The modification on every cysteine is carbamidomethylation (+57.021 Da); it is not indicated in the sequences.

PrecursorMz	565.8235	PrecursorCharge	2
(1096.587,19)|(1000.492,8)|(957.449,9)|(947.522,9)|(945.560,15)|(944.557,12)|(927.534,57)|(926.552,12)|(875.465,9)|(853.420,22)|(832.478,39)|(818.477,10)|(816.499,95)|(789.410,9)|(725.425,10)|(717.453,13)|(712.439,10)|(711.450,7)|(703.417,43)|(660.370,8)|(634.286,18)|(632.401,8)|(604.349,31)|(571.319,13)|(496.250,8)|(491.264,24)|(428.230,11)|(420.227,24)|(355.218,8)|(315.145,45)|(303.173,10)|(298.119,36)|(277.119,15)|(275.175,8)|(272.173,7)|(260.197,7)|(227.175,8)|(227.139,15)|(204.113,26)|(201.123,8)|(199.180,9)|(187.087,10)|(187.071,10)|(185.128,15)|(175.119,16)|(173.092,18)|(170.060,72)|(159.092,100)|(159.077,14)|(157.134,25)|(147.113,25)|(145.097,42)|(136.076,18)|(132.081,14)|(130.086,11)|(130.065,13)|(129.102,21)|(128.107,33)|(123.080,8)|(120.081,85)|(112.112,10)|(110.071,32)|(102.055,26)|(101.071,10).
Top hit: WQLVIACLK - very strong
Modified residues: only the fixed ones | Chemical formula: C53H87N13O12S | Calculated monoisotopic mass: 1129.6318 Da | Error: +0.6 ppm | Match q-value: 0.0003 | Order not shown by the fragments: none
Assigned peaks:
101.071 → Q immonium
129.102 → y1-18
130.086 → y1-17
147.113 → y1
159.092 → W immonium
260.197 → y2
298.119 → b2-17
315.145 → b2
420.227 → y3
428.230 → b3
491.264 → y4
604.349 → y5
703.417 → y6
816.499 → y7
927.534 → y8-17
944.557 → y8

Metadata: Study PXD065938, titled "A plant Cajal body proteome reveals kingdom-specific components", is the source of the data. Material from Nicotiana benthamiana was analysed. Digestion protease: trypsin. Where isotope peaks gave a fragment's charge, it was converted to its singly charged m/z.